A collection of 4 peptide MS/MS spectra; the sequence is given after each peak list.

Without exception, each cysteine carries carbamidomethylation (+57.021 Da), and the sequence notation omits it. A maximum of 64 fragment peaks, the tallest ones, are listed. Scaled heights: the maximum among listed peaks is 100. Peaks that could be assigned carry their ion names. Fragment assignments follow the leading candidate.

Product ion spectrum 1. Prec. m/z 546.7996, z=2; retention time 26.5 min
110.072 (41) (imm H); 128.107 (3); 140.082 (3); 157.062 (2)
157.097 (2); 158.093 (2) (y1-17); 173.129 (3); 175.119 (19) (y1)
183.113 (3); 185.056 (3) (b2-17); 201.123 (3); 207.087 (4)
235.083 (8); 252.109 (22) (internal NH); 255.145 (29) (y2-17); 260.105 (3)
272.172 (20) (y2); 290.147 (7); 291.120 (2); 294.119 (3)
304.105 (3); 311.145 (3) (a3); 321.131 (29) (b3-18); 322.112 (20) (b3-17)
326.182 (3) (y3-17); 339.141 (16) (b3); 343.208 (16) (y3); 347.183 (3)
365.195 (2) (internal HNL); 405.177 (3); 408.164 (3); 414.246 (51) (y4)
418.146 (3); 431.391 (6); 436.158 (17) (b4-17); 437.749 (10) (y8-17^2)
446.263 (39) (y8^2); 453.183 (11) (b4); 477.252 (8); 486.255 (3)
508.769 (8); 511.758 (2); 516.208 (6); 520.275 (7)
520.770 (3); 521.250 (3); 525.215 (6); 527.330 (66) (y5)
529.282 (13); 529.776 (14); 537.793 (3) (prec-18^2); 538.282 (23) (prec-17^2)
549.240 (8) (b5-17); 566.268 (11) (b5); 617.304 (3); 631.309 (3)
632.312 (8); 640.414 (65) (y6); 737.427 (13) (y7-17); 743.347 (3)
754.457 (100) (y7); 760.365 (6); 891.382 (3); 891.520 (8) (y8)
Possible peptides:
- SNHNLLAAPR [almost certain]

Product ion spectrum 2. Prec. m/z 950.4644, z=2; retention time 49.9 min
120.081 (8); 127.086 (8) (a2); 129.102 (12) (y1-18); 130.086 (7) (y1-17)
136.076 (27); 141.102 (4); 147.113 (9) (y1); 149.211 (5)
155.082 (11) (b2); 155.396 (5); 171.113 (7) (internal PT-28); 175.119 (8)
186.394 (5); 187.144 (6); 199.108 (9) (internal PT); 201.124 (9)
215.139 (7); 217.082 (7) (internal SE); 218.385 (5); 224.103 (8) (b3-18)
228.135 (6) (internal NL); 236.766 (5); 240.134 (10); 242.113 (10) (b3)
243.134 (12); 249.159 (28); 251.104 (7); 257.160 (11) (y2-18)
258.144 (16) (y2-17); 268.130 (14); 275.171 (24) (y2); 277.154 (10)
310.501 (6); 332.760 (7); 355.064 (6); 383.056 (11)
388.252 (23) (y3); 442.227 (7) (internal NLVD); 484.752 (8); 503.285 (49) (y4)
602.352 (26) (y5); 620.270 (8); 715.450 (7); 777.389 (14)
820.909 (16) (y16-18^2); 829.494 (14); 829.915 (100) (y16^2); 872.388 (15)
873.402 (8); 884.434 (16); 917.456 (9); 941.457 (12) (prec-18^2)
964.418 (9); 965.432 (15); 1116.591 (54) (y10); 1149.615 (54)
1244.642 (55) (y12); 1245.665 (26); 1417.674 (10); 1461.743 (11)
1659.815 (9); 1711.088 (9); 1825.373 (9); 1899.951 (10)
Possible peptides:
- GPSPTSEGASEANLVDLQK [almost certain]

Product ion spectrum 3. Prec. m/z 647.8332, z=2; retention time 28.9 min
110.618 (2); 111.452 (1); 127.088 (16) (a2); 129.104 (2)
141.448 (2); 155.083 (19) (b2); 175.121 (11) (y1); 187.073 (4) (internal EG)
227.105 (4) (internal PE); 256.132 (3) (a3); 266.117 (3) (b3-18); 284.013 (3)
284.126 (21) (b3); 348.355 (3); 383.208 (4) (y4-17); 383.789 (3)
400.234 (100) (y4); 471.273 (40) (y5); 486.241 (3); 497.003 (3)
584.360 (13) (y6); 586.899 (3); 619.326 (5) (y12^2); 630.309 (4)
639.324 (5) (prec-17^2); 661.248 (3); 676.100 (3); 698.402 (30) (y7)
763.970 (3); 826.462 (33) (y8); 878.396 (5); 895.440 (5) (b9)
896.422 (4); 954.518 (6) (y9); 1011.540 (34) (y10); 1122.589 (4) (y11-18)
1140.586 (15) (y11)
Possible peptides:
- GPEGQQNLAPGAR [almost certain]

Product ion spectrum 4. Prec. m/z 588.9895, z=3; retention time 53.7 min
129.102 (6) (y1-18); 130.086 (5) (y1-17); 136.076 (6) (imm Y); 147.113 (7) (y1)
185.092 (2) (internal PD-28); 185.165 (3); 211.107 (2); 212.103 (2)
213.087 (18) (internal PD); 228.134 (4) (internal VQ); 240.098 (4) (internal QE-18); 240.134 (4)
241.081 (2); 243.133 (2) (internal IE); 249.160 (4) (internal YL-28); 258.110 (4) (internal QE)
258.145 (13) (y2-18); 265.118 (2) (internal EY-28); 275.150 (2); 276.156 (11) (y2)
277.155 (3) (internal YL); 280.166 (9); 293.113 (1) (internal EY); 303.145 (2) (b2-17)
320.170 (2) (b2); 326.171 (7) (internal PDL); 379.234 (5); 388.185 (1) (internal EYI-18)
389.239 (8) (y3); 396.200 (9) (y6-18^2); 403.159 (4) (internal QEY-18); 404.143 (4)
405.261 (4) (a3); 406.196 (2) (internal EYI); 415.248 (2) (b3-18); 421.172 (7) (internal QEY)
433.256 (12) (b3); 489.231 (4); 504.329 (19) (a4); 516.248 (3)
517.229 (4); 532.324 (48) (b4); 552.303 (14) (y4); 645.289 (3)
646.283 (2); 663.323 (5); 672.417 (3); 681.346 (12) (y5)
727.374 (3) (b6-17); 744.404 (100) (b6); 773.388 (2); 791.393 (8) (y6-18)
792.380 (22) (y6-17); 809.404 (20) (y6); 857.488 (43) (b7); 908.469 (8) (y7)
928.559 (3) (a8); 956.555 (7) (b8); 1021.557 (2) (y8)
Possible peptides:
- RYLVPDLVQEYIEK [almost certain]

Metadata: Sample: Homo sapiens. Fragmentation: HCD.